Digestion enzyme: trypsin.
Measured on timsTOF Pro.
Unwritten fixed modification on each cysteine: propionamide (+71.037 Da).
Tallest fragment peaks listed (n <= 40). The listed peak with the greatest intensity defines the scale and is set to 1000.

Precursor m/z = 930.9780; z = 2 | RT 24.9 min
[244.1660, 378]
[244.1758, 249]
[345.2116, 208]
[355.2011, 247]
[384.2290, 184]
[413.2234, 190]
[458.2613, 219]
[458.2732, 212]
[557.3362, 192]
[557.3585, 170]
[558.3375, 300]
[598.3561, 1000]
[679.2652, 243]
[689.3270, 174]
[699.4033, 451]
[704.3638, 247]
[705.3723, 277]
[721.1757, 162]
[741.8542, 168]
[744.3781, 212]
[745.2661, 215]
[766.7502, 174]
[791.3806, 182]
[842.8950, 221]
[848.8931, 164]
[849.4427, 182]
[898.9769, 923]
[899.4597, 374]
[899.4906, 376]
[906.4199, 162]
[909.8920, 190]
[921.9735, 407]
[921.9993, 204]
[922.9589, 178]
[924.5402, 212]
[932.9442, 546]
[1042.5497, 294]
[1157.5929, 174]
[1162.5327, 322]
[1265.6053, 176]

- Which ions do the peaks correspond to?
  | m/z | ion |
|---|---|
| 244.1660 | y2 |
| 345.2116 | y3 |
| 598.3561 | y6 |
| 699.4033 | y7 |
| 1042.5497 | y10 |
| 1157.5929 | y11 |
| 458.2613 | b4 |
| 557.3362 | b5 |
| 704.3638 | b6 |
| 906.4199 | b8 |
| 1162.5327 | b10 |
| 384.2290 | y4-H2O |
| 898.9769 | precursor-CH4SO^2+ |
| 921.9735 | precursor-H2O^2+ |

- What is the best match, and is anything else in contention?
  1) KTEVVM[Oxidation]N[Deamidated]SQQTPVGTPK	95%

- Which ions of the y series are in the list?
  y2, y3, y6, y7, y10 and y11.

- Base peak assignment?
  For m/z 598.3561, the assignment is y6: the last 6 residues (PVGTPK), charge 1+.